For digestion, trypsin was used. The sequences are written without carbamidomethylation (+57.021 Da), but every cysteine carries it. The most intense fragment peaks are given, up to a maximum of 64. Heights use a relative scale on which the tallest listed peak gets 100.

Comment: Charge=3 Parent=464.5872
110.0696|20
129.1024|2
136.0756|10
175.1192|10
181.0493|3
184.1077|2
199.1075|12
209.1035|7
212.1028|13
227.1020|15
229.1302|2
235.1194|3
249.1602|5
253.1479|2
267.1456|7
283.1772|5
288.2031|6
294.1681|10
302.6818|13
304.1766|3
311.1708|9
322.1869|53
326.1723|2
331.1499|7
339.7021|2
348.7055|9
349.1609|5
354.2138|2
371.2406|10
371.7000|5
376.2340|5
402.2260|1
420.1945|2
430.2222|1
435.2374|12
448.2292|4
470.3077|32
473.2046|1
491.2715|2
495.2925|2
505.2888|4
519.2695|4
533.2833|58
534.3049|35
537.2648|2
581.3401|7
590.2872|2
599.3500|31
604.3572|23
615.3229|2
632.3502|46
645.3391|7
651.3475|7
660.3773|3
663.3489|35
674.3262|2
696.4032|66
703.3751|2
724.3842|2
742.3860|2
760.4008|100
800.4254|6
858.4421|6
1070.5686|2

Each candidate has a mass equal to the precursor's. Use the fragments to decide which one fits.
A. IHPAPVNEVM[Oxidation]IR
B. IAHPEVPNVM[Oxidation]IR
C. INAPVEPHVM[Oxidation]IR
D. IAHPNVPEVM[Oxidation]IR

IAHPNVPEVM[Oxidation]IR (D). b and y ions with a match: 6 for A, 7 for B, 6 for C and 12 for D.

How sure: 0.99
Explained peaks:
110.0696  imm(H)
175.1192  y1+
184.1077  int(PN-CO)
199.1075  int(PE-CO)
209.1035  int(AH)
212.1028  int(PN)
227.1020  int(PE)
235.1194  int(HP)
267.1456  b5++
288.2031  y2+
304.1766  b3-H2O+
311.1708  int(PNV)
322.1869  b3+
326.1723  int(VPE)
349.1609  int(HPN)
371.2406  y3-CH4SO+
371.7000  y6-H2O++
435.2374  y3+
448.2292  int(HPNV)
470.3077  y4-CH4SO+
473.2046  int(PEVM[Oxidation])
505.2888  a5+
533.2833  b5+
534.3049  y4+
537.2648  int(PNVPE)
599.3500  y5-CH4SO+
604.3572  a6+
615.3229  b6-NH3+
632.3502  b6+
645.3391  y5-H2O+
663.3489  y5+
696.4032  y6-CH4SO+
742.3860  y6-H2O+
760.4008  y6+
858.4421  b8+
1070.5686  y9+